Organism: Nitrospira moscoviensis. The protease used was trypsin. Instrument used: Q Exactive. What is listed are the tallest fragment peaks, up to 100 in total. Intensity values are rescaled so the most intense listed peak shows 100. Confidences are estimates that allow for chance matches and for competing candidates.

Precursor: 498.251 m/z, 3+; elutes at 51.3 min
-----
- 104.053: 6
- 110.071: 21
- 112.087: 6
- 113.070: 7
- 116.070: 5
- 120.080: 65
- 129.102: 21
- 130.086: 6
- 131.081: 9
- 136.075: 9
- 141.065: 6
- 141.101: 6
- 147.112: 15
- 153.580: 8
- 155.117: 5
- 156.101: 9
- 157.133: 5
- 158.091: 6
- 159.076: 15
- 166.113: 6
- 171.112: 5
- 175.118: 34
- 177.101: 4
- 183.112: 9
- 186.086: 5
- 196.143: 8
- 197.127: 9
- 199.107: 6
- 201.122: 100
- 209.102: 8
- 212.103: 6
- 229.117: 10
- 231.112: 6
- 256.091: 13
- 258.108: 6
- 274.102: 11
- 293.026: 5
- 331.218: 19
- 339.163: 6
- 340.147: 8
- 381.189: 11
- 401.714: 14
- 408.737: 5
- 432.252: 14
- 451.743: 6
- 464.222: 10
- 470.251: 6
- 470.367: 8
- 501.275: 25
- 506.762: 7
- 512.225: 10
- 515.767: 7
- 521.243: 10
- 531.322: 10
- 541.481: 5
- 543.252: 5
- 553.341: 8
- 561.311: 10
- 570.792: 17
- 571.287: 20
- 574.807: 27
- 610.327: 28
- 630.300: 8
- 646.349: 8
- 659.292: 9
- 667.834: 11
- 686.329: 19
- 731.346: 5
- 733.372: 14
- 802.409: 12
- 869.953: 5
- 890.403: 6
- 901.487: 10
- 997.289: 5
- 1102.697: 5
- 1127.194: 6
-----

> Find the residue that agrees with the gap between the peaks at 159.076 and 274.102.
The spacing comes out at 115.026. That corresponds to aspartate (D), residue mass 115.027.

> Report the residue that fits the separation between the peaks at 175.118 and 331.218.
Taking the difference yields 156.100, in agreement with arginine (R), residue mass 156.101.

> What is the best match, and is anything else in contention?
- ASDAFGGALSAVDRR	very high

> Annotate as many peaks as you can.
m/z 175.118: y1
m/z 331.218: y2
m/z 166.113: y2²⁺
m/z 408.737: y7²⁺
m/z 501.275: y10²⁺
m/z 574.807: y11²⁺
m/z 610.327: y12²⁺
m/z 667.834: y13²⁺
m/z 159.076: b2
m/z 274.102: b3
m/z 158.091: y1-NH3
m/z 141.065: b2-H2O
m/z 256.091: b3-H2O
m/z 131.081: a2
m/z 186.086: int. GGA
m/z 112.087: R-NH3 immonium
m/z 120.080: F immonium

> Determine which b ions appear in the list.
b2 and b3.

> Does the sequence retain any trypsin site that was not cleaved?
1 in total, after R14.